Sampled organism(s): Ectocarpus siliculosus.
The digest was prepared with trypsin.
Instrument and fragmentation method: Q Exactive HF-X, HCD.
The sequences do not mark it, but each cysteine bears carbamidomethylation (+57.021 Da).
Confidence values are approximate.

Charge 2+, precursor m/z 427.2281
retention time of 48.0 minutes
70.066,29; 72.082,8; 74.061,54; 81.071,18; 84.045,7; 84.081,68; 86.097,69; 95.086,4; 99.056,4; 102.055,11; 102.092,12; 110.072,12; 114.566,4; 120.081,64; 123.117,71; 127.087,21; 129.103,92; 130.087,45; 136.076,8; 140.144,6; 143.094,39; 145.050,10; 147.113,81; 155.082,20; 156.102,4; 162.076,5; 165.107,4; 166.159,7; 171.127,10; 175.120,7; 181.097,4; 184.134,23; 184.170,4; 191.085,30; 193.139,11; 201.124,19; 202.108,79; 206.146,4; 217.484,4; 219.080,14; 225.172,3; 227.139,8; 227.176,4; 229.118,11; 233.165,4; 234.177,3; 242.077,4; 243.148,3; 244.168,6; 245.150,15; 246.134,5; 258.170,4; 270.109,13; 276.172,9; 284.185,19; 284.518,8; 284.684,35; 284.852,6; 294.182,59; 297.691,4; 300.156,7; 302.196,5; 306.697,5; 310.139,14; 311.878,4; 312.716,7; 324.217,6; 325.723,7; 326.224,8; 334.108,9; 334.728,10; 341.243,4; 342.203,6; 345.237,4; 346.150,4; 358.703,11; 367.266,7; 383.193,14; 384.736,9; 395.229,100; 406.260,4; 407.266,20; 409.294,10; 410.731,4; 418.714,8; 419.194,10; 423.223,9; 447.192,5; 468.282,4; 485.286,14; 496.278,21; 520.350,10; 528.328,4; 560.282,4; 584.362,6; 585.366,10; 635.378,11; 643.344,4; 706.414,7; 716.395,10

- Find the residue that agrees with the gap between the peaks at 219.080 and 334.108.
  Measured gap 115.028 versus residue mass 115.027: a match to aspartate (D).

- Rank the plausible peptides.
  M(ox)ADILFK
Estimated confidence: 99%
Other contenders: n/a

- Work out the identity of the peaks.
  84.081 → imm(K-NH3)
86.097 → imm(L/I)
120.081 → imm(F)
129.103 → y1-H2O
130.087 → y1-NH3
147.113 → y1
155.082 → b2-CH4SO
191.085 → a2
219.080 → b2
270.109 → b3-CH4SO
276.172 → y2-H2O
294.182 → y2
300.156 → int ADI
334.108 → b3
342.203 → int DIL
383.193 → b4-CH4SO
395.229 → prec-CH4SO(2+)
407.266 → y3
418.714 → prec-NH3(2+)
419.194 → a4
447.192 → b4
496.278 → b5-CH4SO
520.350 → y4
635.378 → y5
643.344 → b6-CH4SO
706.414 → y6

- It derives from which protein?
  CbbX (cbbX, D1J7C8), residues 94 to 100.

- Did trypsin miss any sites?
  No, none.

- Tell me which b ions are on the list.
  b2, b3 and b4.